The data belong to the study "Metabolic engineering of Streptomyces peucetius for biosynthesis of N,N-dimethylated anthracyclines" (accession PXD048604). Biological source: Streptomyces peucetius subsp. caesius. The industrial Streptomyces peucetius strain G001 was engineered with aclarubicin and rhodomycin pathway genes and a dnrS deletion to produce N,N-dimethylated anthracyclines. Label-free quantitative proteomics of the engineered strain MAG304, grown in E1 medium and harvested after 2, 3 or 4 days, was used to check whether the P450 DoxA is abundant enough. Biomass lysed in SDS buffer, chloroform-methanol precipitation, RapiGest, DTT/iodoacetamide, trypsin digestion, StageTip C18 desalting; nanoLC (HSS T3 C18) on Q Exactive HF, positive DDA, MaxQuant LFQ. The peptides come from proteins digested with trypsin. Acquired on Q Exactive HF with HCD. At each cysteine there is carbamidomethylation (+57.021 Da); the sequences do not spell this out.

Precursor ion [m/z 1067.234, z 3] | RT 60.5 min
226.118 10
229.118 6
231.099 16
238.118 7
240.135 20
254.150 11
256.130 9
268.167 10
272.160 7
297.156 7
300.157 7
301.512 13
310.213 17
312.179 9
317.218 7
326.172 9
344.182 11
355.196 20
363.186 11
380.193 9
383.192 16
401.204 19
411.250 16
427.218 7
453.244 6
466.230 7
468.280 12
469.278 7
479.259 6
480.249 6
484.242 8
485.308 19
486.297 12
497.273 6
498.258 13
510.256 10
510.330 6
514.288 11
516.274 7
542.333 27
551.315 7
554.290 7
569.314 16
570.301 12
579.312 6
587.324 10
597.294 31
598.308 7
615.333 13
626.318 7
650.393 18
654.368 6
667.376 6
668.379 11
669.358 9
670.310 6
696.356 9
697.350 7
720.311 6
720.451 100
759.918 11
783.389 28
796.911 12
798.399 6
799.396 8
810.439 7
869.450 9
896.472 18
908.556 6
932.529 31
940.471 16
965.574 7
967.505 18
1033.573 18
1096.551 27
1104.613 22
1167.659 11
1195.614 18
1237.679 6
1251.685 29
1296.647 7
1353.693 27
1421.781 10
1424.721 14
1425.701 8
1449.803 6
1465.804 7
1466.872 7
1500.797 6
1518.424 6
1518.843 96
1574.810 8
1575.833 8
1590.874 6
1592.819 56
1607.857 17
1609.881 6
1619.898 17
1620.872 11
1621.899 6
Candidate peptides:
* GTPVITVKPN(+0.98)SAAVEAAPAAGTVEALSVSFSEK, likely
Neutral mass: 3198.680 Da
Peak assignments:
- y3, 363.186
- y4, 510.256
- y5, 597.294
- y6, 696.356
- y7, 783.389
- y8, 896.472
- y9, 967.505
- y10, 1096.551
- y11, 1195.614
- y11++, 598.308
- y12, 1296.647
- y13, 1353.693
- y14, 1424.721
- y16, 1592.819
- y16++, 796.911
- b3, 256.130
- b4, 355.196
- b5, 468.280
- b13, 1237.679
- b15, 1465.804
- b17, 1607.857
- y7-H2O++, 383.192
- y16-H2O, 1574.810
- b3-H2O, 238.118
- b6-H2O, 551.315
- b7-H2O, 650.393
- b16-H2O++, 759.918
- int. AAP, 240.135
- int. ALS-H2O, 254.150
- int. ALS, 272.160
- int. PAAG, 297.156
- int. AVE, 300.157
- int. PVI, 310.213
- int. TVEA, 401.204
- int. PAAGTV, 497.273
- int. PVITV, 510.330